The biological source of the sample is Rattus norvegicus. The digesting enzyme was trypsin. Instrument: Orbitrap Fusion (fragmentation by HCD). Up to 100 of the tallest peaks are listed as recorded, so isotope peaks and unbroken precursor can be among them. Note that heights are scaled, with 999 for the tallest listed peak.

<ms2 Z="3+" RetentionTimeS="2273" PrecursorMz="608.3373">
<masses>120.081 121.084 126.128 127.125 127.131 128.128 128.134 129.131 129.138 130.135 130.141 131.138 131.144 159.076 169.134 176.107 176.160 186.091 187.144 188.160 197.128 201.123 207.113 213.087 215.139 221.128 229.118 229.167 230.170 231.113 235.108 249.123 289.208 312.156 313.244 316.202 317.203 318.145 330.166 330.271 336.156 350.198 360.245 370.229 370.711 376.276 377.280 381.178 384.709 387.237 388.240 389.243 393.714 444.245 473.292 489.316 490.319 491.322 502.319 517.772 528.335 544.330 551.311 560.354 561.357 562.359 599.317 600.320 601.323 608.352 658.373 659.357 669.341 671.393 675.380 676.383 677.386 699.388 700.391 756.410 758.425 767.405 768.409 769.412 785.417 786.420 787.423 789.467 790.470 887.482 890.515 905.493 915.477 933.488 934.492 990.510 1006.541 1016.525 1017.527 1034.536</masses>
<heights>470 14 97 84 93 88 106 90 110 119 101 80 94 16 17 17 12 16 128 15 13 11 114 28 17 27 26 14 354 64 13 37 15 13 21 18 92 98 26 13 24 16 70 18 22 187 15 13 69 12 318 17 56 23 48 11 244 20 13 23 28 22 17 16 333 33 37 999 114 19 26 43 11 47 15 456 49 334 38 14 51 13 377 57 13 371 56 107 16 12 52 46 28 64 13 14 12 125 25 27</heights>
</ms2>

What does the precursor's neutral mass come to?
Evaluating 3 × (m/z − 1.00728) gives 1821.990 Da.

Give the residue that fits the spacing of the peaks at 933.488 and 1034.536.
Measured gap 101.048 versus residue mass 101.048: a match to threonine (T).

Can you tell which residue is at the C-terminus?
Lysine (K)

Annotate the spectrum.
376.276 (y1 +K(+229.16)); 490.319 (y2 +N); 561.357 (y3 +A); 676.383 (y4 +D); 789.467 (y5 +I); 890.515 (y6 +T); 317.203 (b1 +(+229.16)-S); 388.240 (b2 +A); 600.320 (b4 +PD); 699.388 (b5 +V); 786.420 (b6 +S); 933.488 (b7 +F); 1034.536 (b8 +T); 473.292 (y2-NH3); 544.330 (y3-NH3); 658.373 (y4-H2O); 659.357 (y4-NH3); 370.229 (b2-H2O); 768.409 (b6-H2O); 915.477 (b7-H2O); 1016.525 (b8-H2O); 289.208 (a1); 360.245 (a2); 671.393 (a5); 758.425 (a6); 905.493 (a7); 1006.541 (a8); 187.144 (int(TI-CO)); 197.128 (int(TI-H2O)); 201.123 (int(ID-CO)); 207.113 (int(SF-CO)); 213.087 (int(PD)); 215.139 (int(TI)); 221.128 (int(FT-CO)); 229.118 (int(ID)); 231.113 (int(FT-H2O)); 235.108 (int(SF)); 249.123 (int(FT)); 312.156 (int(PDV)); 318.145 (int(SFT-H2O)); 330.166 (int(TID)); 336.156 (int(SFT)); 120.081 (immonium F); 230.170 (cleaved tag); 126.128 (reporter); 127.125 (reporter); 127.131 (reporter); 128.128 (reporter); 128.134 (reporter); 129.131 (reporter); 129.138 (reporter); 130.135 (reporter); 130.141 (reporter); 131.138 (reporter); 131.144 (reporter); 121.084 (immonium F iso1); 377.280 (y1 iso1); 389.243 (b2 iso1); 491.322 (y2 iso1); 562.359 (y3 iso1); 601.323 (b4 iso1); 677.386 (y4 iso1); 700.391 (b5 iso1); 769.412 (b6-H2O iso1); 787.423 (b6 iso1); 790.470 (y5 iso1); 934.492 (b7 iso1); 1017.527 (b8-H2O iso1)

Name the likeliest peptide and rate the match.
(+229.16)-SAPDVSFTIDANK(+229.16) (0.99)

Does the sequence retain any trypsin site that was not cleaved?
The peptide contains none.

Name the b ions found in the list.
b1, b2, b4, b5, b6, b7 and b8.

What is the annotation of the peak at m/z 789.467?
The identity of the m/z 789.467 peak is y5: the last 5 residues (IDANK), charge 1+.

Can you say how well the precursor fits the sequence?
Expected m/z 608.3366; deviation +1.2 ppm.